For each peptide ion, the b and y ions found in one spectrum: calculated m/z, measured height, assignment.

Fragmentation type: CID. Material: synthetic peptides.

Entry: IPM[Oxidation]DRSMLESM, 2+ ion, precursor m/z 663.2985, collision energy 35
211.14 (1) (b2)
237.09 (13) (y2)
366.13 (4) (y3)
424.19 (4) (b7++)
473.21 (3) (b4)
479.22 (4) (y4)
480.74 (5) (b8++)
545.26 (26) (b9++)
558.23 (2) (y9++)
588.77 (21) (b10++)
606.76 (100) (y10++)
610.26 (3) (y5)
629.31 (5) (b5)
716.34 (3) (b6)
847.38 (15) (b7)
853.39 (4) (y7)
960.46 (21) (b8)
968.42 (4) (y8)
1089.51 (25) (b9)
1115.45 (6) (y9)
1176.54 (3) (b10)
1212.51 (4) (y10)

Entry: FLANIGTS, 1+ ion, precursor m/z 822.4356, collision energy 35
261.16 (5) (b2)
264.12 (2) (y3)
332.20 (3) (b3)
377.20 (3) (y4)
446.24 (27) (b4)
491.25 (15) (y5)
559.32 (100) (b5)
562.28 (21) (y6)
616.35 (19) (b6)
675.37 (4) (y7)
717.39 (38) (b7)

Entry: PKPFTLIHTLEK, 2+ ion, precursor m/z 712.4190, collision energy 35
226.15 (11) (b2)
276.16 (2) (y2)
389.24 (3) (y3)
399.25 (5) (b7++)
477.78 (1) (y8++)
490.29 (4) (y4)
518.30 (2) (b9++)
551.32 (3) (y9++)
571.32 (3) (b5)
599.85 (68) (y10++)
627.35 (9) (y5)
639.37 (12) (b11++)
663.89 (8) (y11++)
684.41 (100) (b6)
740.43 (7) (y6)
797.49 (7) (b7)
853.51 (5) (y7)
934.55 (3) (b8)
954.56 (6) (y8)
1035.60 (2) (b9)
1101.63 (3) (y9)
1148.68 (2) (b10)
1198.68 (83) (y10)
1277.73 (4) (b11)

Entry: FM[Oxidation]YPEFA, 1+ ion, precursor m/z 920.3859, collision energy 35
295.11 (3) (b2)
458.17 (12) (b3)
463.22 (66) (y4)
626.28 (61) (y5)
684.27 (15) (b5)
773.32 (1) (y6)
831.34 (100) (b6)

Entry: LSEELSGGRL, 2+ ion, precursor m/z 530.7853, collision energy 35
201.12 (7) (b2)
245.14 (5) (y5++)
288.20 (5) (y2)
301.68 (1) (y6++)
330.17 (4) (b3)
345.22 (11) (y3)
402.25 (52) (y4)
430.73 (17) (y8++)
459.21 (20) (b4)
465.24 (100) (b9++)
474.24 (5) (y9++)
489.28 (78) (y5)
572.29 (25) (b5)
602.36 (25) (y6)
659.32 (11) (b6)
716.35 (5) (b7)
731.40 (14) (y7)
773.37 (1) (b8)
860.45 (14) (y8)
929.47 (2) (b9)
947.48 (5) (y9)

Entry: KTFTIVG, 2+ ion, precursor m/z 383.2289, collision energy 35
175.11 (15) (y2)
288.19 (1) (y3)
345.71 (100) (b6++)
377.22 (3) (b3)
478.27 (2) (b4)
536.31 (2) (y5)
591.35 (56) (b5)
690.42 (18) (b6)

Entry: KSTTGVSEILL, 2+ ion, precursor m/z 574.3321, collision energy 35
245.19 (19) (y2)
317.18 (1) (b3)
331.18 (2) (b7++)
358.27 (7) (y3)
418.23 (2) (b4)
452.24 (20) (b9++)
475.25 (1) (b5)
487.31 (3) (y4)
508.78 (100) (b10++)
661.35 (3) (b7)
730.43 (2) (y7)
790.39 (11) (b8)
831.48 (3) (y8)
903.48 (74) (b9)
1016.56 (28) (b10)

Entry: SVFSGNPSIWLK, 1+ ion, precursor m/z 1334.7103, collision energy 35
446.28 (15) (y3)
559.36 (11) (y4)
592.27 (7) (b6)
646.39 (4) (y5)
689.33 (7) (b7)
743.45 (100) (y6)
776.36 (4) (b8)
857.49 (10) (y7)
889.44 (20) (b9)
914.51 (18) (y8)
1001.54 (26) (y9)
1075.52 (25) (b10)
1148.61 (40) (y10)
1188.60 (43) (b11)
1247.68 (1) (y11)

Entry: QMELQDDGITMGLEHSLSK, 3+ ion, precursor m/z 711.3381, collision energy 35
234.14 (3) (y2)
260.11 (2) (b2)
286.16 (2) (y5++)
347.23 (1) (y3)
389.15 (4) (b3)
407.23 (3) (y7++)
434.26 (7) (y4)
435.74 (4) (y8++)
501.26 (8) (y9++)
502.23 (4) (b4)
551.78 (17) (y10++)
571.32 (9) (y5)
608.32 (2) (y11++)
630.29 (4) (b5)
636.83 (12) (y12++)
694.35 (37) (y13++)
700.36 (13) (y6)
745.32 (1) (b6)
751.86 (100) (y14++)
813.45 (5) (y7)
815.89 (55) (y15++)
849.88 (2) (b15++)
860.35 (3) (b7)
870.47 (21) (y8)
872.43 (66) (y16++)
893.39 (3) (b16++)
917.37 (2) (b8)
936.95 (46) (y17++)
949.93 (2) (b17++)
993.45 (6) (b18++)
1001.51 (7) (y9)
1002.47 (7) (y18++)
1030.45 (2) (b9)
1102.56 (10) (y10)

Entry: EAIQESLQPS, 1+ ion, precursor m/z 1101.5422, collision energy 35
442.23 (3) (b4)
571.27 (4) (b5)
658.30 (4) (b6)
771.39 (21) (b7)
788.38 (4) (y7)
899.45 (100) (b8)
901.46 (2) (y8)
996.50 (51) (b9)

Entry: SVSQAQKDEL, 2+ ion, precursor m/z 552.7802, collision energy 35
187.11 (7) (b2)
261.14 (2) (y2)
274.14 (2) (b3)
376.17 (4) (y3)
402.20 (5) (b4)
416.21 (3) (y7++)
422.71 (11) (b8++)
459.73 (41) (y8++)
473.24 (29) (b5)
487.23 (100) (b9++)
504.27 (13) (y4)
509.26 (4) (y9++)
601.29 (7) (b6)
632.33 (11) (y5)
703.36 (14) (y6)
729.39 (6) (b7)
831.42 (5) (y7)
844.42 (14) (b8)
918.45 (31) (y8)
973.46 (25) (b9)

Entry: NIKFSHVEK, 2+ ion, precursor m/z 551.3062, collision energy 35
228.13 (17) (b2)
252.15 (4) (b4++)
276.16 (8) (y2)
356.23 (7) (b3)
364.20 (3) (b6++)
375.22 (8) (y3)
413.73 (15) (b7++)
437.74 (58) (y7++)
478.25 (38) (b8++)
494.28 (31) (y8++)
503.30 (26) (b4)
512.28 (21) (y4)
599.31 (26) (y5)
727.39 (11) (b6)
746.38 (100) (y6)
826.46 (28) (b7)
874.48 (82) (y7)
955.50 (22) (b8)

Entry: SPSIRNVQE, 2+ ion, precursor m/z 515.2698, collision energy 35
148.06 (3) (y1)
185.09 (11) (b2)
272.12 (5) (b3)
276.12 (13) (y2)
375.19 (3) (y3)
377.71 (5) (b7++)
385.21 (4) (b4)
423.23 (20) (y7++)
441.74 (100) (b8++)
471.75 (16) (y8++)
489.23 (13) (y4)
541.31 (5) (b5)
645.33 (19) (y5)
655.35 (5) (b6)
754.42 (46) (b7)
758.42 (9) (y6)
845.45 (18) (y7)
882.48 (25) (b8)